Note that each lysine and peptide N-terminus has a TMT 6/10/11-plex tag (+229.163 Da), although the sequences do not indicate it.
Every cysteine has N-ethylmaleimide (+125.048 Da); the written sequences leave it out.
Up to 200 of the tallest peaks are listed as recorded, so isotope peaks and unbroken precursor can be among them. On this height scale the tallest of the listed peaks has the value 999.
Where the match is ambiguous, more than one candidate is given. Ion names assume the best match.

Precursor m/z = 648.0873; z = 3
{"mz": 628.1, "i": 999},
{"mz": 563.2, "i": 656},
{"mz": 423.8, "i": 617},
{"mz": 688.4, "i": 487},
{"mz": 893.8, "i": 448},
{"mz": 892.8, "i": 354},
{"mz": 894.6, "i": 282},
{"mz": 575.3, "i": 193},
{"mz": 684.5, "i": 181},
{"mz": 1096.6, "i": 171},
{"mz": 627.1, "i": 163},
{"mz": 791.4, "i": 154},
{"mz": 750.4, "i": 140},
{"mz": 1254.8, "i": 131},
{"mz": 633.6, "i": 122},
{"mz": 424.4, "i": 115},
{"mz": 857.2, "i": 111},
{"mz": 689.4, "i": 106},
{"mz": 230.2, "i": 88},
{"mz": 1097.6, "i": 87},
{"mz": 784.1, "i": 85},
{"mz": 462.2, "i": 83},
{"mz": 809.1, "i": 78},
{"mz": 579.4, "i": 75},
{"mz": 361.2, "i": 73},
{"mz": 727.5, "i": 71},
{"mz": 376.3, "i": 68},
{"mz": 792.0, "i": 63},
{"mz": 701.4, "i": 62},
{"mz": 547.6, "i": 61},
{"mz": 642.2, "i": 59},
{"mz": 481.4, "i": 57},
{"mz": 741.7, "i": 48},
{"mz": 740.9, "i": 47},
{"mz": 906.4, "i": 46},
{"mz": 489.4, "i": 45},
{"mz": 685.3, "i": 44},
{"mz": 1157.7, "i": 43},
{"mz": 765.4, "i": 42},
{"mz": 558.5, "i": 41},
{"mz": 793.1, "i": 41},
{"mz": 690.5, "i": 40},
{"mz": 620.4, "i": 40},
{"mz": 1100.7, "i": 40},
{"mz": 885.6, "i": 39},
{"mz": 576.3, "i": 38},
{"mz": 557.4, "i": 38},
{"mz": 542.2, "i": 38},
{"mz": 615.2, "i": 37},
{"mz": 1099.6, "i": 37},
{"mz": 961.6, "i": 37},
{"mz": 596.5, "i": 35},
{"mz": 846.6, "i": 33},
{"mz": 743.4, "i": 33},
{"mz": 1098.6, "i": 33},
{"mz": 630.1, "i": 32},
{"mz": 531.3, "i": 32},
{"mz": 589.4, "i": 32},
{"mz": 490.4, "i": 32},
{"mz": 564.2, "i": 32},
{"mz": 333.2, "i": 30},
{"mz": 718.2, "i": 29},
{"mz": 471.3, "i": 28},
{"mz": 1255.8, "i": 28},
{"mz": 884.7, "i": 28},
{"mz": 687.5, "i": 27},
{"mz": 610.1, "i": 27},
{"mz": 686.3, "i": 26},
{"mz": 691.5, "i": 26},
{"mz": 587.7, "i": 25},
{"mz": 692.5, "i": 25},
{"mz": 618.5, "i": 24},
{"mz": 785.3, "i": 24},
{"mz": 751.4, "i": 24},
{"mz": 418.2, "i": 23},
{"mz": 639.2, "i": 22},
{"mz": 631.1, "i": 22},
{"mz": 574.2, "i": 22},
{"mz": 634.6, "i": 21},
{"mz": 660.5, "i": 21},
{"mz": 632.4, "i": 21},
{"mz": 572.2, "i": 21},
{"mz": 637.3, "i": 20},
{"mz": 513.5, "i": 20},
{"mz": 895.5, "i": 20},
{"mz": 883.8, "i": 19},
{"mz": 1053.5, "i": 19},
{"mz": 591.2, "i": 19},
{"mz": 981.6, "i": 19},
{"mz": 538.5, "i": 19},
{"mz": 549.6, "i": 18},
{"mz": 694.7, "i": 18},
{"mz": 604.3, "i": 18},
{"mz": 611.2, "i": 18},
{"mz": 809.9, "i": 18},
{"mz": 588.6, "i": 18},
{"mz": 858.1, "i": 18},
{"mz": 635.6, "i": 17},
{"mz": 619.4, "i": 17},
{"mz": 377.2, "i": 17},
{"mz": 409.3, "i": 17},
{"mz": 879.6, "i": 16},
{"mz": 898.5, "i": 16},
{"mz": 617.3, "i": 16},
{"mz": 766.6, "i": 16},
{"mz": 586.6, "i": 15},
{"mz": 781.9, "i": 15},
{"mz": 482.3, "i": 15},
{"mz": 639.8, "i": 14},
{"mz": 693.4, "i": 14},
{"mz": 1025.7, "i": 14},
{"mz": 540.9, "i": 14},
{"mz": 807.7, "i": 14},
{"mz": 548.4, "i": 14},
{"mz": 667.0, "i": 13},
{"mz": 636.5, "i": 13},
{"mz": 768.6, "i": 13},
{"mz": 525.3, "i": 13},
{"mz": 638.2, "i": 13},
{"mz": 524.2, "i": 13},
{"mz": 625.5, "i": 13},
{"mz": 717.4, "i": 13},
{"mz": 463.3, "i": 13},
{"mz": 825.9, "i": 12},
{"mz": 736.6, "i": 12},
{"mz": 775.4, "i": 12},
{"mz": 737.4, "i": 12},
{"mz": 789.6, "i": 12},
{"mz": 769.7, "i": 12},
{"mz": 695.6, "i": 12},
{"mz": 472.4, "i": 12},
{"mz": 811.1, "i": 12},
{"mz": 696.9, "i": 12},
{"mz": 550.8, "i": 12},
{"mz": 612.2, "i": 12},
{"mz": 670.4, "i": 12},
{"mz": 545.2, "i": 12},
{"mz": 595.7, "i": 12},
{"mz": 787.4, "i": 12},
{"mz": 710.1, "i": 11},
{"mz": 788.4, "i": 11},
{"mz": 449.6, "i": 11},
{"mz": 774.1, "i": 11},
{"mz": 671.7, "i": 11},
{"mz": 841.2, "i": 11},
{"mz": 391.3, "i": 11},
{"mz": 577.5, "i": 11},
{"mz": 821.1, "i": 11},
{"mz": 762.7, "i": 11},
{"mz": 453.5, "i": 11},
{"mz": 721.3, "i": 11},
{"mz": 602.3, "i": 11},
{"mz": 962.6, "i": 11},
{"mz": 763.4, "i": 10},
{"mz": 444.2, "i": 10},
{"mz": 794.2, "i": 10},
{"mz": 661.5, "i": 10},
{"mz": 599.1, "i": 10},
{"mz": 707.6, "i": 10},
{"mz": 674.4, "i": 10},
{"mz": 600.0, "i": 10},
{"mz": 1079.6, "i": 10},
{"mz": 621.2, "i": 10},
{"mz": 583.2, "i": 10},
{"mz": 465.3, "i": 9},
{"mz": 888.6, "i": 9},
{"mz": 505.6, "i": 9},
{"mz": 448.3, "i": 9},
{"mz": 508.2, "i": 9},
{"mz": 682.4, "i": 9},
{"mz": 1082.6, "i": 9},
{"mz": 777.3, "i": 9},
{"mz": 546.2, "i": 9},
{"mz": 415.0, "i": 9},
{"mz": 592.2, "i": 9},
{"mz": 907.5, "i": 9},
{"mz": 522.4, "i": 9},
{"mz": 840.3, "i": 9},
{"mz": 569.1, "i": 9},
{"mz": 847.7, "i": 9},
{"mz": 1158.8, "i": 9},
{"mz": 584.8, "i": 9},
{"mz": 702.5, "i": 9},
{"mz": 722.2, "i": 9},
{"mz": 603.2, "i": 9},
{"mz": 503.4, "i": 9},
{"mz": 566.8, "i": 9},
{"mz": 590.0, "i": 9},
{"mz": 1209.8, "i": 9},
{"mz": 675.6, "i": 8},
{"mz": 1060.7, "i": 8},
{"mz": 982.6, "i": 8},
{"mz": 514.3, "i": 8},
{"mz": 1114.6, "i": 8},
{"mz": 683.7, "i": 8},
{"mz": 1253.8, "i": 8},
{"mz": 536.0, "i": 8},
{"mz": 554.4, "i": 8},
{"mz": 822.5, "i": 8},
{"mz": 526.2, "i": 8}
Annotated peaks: 376.3 is y1, 489.4 is y2, 846.6 is y3, 423.8 is y3++, 961.6 is y4, 1157.7 is y6, 579.4 is y6++, 1254.8 is y7, 628.1 is y7++, 684.5 is y8++, 791.4 is y10++, 361.2 is b1, 462.2 is b2, 575.3 is b3, 688.4 is b4, 1096.6 is b8, 727.5 is b9++, 784.1 is b10++, 557.4 is b3-H2O, 333.2 is a1, 377.2 is y1 iso1, 463.3 is b2 iso1, 576.3 is b3 iso1, 689.4 is b4 iso1, 847.7 is y3 iso1, 962.6 is y4 iso1, 1097.6 is b8 iso1, 1158.8 is y6 iso1, 1255.8 is y7 iso1
Peptide call: MTILPPVDKLK
How sure: 99%
Mods: only the fixed ones
Elemental formula: C82[13C]12H163N16[15N]3O21S
Bonds covered: 9 of 10
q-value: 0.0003
Taxon: Mus musculus
Observed mass: 1941.240 Da
Order not shown by the fragments: P6-V7

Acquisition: Organism(s): Mus musculus. The protein sample was treated with trypsin for digestion. Spectra from LTQ Orbitrap Velos, fragmentation method CID. Fragment m/z values are accurate only to about 0.5.